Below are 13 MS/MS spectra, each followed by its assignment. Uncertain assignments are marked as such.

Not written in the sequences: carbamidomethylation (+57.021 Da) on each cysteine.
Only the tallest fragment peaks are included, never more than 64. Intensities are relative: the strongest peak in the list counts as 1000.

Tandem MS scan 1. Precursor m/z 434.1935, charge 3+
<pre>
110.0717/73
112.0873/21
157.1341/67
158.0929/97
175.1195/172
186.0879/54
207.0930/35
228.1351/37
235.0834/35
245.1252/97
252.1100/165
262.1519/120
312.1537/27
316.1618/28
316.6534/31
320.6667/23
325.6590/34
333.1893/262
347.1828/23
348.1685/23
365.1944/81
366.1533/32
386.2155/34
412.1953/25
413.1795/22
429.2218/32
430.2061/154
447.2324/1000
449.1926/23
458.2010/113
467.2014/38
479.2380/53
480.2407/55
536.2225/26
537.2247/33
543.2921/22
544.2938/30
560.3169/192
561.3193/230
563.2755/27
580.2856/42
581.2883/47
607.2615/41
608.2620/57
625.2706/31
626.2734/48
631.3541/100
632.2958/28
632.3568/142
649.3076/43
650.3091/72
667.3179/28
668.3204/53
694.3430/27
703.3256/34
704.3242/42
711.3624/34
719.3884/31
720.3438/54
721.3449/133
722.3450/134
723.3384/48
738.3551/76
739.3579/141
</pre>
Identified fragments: y1 175.1195; y2 262.1519; y3 333.1893; y4 447.2324; y5 607.2615; y6 720.3438; y1-17 158.0929; y2-17 245.1252; y3-17 316.1618; y4-18 429.2218; y4-17 430.2061; y6-17 703.3256; internal NA 186.0879; immonium R-17 112.0873
Proposed sequence: [Acetyl]-N[Deamidated]KKS[Phospho]ICNASR
Conf.: 90%
Other contenders: [Acetyl]-NKKS[Phospho]ICNASR via the M+1 peak (confidence 5%)
Elemental formula: C48H86N17O21PS
Bond coverage: 6 of 9

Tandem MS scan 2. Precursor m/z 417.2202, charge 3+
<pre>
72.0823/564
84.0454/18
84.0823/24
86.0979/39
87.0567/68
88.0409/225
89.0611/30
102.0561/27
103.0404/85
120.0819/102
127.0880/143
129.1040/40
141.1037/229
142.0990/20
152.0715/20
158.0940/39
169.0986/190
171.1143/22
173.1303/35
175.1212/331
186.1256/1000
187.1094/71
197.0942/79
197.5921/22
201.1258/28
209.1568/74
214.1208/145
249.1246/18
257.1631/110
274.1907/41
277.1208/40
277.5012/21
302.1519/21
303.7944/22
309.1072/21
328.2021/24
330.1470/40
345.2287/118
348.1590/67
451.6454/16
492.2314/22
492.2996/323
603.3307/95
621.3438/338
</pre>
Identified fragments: none
Proposed sequence: not identified

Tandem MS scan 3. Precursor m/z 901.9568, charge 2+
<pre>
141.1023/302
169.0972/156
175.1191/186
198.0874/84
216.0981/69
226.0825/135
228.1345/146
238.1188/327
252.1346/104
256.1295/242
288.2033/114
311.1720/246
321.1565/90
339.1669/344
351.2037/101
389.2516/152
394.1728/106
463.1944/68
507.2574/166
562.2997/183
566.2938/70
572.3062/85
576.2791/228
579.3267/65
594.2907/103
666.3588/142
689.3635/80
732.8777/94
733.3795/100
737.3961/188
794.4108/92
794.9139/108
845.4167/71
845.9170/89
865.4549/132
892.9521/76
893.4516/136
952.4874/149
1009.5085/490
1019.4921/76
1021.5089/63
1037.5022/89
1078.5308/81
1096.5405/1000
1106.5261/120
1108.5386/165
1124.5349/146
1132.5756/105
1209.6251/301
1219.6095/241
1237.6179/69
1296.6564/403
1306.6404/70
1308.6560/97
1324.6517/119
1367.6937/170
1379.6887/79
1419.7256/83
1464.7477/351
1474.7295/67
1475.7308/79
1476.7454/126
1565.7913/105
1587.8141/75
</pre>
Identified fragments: none
Proposed sequence: none found

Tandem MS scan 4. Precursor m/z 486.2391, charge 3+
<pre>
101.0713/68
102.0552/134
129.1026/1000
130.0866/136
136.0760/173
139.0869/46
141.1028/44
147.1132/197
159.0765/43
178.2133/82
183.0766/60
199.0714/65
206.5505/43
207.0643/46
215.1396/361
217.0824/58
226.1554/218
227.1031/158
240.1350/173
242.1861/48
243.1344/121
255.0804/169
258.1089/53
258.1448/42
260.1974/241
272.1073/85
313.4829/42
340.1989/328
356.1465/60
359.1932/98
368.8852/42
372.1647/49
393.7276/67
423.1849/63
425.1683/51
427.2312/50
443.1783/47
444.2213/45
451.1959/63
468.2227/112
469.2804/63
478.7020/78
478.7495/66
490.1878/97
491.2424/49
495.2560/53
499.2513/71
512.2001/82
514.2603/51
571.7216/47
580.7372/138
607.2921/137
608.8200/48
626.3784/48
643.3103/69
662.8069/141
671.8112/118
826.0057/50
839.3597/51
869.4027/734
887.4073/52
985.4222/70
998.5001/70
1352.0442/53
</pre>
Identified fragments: none
Proposed sequence: not identified

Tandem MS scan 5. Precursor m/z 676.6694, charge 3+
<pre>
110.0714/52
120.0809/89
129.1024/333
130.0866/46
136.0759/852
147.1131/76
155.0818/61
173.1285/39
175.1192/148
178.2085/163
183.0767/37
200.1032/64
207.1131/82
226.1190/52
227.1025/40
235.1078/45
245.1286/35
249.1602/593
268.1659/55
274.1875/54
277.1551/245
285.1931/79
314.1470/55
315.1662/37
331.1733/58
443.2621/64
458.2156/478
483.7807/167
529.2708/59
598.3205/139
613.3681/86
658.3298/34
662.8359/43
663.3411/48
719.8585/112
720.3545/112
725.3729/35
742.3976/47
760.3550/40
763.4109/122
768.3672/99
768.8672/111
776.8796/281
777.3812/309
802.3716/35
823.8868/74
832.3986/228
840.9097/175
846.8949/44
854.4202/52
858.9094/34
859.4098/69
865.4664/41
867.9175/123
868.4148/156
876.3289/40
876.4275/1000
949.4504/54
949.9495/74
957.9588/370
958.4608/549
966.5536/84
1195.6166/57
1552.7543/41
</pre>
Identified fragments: none
Proposed sequence: unassigned

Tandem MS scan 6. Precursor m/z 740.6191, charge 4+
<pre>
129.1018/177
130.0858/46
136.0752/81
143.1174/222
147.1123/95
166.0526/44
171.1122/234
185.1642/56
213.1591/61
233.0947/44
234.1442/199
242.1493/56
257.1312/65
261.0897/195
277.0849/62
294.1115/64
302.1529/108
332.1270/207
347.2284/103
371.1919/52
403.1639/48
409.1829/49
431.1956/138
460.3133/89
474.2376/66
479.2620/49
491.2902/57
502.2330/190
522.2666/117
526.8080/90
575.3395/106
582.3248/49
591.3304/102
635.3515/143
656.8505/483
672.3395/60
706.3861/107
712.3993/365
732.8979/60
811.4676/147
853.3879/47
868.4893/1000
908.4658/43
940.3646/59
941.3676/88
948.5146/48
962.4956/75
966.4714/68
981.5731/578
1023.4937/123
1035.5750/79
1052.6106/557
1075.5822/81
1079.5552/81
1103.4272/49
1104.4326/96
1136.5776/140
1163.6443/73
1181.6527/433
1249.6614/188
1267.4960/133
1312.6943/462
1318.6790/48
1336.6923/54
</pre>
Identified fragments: none
Proposed sequence: not identified

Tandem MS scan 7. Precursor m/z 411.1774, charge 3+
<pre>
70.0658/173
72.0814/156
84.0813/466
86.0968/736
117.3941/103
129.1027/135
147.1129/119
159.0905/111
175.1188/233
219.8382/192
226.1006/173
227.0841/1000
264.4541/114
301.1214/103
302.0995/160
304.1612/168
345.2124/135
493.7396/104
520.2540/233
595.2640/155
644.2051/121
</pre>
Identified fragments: none
Proposed sequence: none found

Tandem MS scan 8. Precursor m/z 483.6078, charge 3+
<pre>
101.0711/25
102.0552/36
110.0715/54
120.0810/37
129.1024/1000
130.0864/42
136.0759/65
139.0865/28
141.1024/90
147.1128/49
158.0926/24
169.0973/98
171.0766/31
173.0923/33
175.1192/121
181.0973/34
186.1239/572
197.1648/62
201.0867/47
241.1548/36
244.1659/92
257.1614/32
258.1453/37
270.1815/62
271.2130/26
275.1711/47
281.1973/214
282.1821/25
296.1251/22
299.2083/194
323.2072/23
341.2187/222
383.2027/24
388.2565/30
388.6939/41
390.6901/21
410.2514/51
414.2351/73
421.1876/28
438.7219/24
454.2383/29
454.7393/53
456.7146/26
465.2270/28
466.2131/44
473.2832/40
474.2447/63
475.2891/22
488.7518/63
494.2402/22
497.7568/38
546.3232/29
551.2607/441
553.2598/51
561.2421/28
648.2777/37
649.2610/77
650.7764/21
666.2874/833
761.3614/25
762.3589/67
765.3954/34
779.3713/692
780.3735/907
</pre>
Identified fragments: none
Proposed sequence: none found

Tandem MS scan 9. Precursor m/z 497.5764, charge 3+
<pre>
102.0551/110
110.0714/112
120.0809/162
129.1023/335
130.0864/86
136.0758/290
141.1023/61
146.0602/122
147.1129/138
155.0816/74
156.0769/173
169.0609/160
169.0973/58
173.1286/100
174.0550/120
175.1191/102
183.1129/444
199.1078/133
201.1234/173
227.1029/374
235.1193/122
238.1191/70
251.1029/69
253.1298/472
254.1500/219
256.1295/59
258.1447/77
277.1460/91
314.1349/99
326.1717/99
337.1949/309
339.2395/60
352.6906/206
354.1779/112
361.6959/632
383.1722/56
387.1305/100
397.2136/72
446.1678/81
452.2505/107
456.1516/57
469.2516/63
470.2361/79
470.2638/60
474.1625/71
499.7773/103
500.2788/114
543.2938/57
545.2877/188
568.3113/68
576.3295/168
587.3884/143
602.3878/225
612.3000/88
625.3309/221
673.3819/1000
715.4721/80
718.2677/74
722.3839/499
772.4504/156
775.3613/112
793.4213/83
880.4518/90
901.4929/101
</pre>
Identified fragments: none
Proposed sequence: no confident match

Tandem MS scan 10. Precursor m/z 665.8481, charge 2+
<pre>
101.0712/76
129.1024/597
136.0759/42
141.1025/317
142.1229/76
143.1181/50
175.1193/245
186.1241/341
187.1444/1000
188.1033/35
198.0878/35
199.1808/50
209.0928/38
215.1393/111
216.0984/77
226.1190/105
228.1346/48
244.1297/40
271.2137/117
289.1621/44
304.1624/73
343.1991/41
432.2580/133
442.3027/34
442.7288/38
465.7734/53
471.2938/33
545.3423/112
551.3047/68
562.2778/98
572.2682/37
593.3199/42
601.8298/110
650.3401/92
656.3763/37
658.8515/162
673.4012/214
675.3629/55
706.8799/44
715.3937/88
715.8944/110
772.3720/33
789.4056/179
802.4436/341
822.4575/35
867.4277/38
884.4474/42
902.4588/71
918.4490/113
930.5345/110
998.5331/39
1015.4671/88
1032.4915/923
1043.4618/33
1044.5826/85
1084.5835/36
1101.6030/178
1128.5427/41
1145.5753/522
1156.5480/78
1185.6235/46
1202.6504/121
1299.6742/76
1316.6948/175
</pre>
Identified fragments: none
Proposed sequence: not identified

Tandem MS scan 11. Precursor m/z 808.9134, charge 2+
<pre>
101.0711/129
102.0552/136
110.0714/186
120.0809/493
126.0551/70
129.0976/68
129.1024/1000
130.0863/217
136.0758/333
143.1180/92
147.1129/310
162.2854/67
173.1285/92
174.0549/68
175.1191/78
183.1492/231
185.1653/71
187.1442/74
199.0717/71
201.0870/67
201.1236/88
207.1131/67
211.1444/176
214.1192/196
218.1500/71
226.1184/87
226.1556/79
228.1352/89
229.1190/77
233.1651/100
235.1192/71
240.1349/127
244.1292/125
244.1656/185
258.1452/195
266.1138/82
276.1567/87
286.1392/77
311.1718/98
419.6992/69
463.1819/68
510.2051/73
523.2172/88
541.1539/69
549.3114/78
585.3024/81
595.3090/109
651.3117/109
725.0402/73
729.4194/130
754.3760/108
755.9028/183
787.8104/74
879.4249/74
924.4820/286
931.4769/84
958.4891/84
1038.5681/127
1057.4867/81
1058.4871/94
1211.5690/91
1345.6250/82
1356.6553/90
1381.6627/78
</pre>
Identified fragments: none
Proposed sequence: unassigned

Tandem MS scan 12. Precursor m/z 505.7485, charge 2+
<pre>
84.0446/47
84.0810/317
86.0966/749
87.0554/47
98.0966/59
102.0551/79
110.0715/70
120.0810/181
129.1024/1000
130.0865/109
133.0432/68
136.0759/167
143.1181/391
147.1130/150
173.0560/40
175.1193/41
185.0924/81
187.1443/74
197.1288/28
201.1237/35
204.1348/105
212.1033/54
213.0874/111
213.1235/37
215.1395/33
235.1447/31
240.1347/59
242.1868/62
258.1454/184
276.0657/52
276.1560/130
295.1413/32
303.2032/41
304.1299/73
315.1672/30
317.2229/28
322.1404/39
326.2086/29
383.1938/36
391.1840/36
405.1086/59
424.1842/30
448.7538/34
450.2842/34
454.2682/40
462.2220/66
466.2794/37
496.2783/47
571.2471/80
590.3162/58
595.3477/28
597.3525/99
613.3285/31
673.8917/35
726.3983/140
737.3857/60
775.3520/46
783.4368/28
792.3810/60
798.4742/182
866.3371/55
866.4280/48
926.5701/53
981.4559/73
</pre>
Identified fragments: y1 147.1130; y2 204.1348; b2 258.1454; y1-18 129.1024; y1-17 130.0865; b2-18 240.1347; b4-18 450.2842; b5-98^2 276.1560; b8-17^2 424.1842; immonium E-18 84.0446; immonium K-17 84.0810; immonium L/I 86.0966; immonium E 102.0551
Proposed sequence: KEPLT[Phospho]SAGK
Conf.: 60%
Other contenders: KEPLTS[Phospho]AGK (confidence 40%)

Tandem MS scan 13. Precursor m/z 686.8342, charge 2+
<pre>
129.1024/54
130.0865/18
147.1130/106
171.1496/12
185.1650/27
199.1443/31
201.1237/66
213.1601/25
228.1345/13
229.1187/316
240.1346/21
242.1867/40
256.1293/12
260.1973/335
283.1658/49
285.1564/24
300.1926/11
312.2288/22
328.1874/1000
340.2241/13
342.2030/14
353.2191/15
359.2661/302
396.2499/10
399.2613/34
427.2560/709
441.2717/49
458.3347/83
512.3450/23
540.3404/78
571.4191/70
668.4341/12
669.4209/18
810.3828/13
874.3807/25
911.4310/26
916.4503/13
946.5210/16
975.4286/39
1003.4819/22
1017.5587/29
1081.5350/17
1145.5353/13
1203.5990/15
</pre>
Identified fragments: y1 147.1130; y2 260.1973; b2 229.1187; b3 328.1874; b4 441.2717; b7 911.4310; y1-18 129.1024; y1-17 130.0865; y2-18 242.1867; a2 201.1237; a3 300.1926; internal VI-28 185.1650; internal VI 213.1601; internal IN 228.1345
Proposed sequence: IN[Deamidated]VIY[Phospho]INN[Deamidated]SIK
Conf.: 45%
Other contenders: IN[Deamidated]VIY[Phospho]INNSIK via the M+1 peak (confidence 25%); IN[Deamidated]VIY[Phospho]IN[Deamidated]NSIK (confidence 20%); IN[Deamidated]VIYINN[Deamidated]S[Phospho]IK (confidence 10%)

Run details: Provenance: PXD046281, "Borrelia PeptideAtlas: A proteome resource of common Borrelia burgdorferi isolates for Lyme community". Organism: Borreliella burgdorferi. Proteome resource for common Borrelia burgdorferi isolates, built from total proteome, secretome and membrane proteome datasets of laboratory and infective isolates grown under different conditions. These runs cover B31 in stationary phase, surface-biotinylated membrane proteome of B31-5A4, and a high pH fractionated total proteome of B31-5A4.